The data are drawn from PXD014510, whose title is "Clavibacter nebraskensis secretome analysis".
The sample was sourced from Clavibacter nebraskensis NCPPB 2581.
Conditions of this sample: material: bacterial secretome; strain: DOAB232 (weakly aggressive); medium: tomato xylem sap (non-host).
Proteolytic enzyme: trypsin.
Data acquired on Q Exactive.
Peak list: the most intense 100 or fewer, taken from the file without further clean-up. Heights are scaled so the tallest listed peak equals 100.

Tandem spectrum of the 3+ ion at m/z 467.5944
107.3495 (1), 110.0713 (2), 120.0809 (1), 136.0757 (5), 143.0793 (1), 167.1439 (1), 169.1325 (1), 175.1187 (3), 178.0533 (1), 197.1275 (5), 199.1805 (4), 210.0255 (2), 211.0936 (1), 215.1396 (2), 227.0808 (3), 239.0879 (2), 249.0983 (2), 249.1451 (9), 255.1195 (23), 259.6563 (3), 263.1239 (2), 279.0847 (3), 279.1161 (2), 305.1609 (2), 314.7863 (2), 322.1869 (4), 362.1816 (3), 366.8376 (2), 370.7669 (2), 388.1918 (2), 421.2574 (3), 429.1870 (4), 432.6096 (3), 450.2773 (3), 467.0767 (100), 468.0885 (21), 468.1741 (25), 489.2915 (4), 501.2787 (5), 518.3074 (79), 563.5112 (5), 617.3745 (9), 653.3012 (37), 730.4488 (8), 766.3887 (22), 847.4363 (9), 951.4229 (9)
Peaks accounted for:
mz,ion
110.07,H immonium
120.08,F immonium
136.08,Y immonium
169.13,int(VP-CO)
175.12,y1
197.13,int(VP)
215.14,a2
259.66,y4 2+
305.16,y2-NH3
322.19,y2
421.26,y3
429.19,int(YQH)
501.28,y4-NH3
518.31,y4
617.37,y5
653.30,b5-H2O
766.39,b6-H2O
Possible sequences:
* ELYQHLVPVFR: 99%
Error: +0.1 ppm
Backbone bonds with an ion: 5 of 10
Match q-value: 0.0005
From protein: Dihydrodipicolinate synthase (dapX, A0AAI9EJQ2)
Protein positions: 240-250
Measured neutral mass: 1399.761 Da
Order taken from the database: E1-L6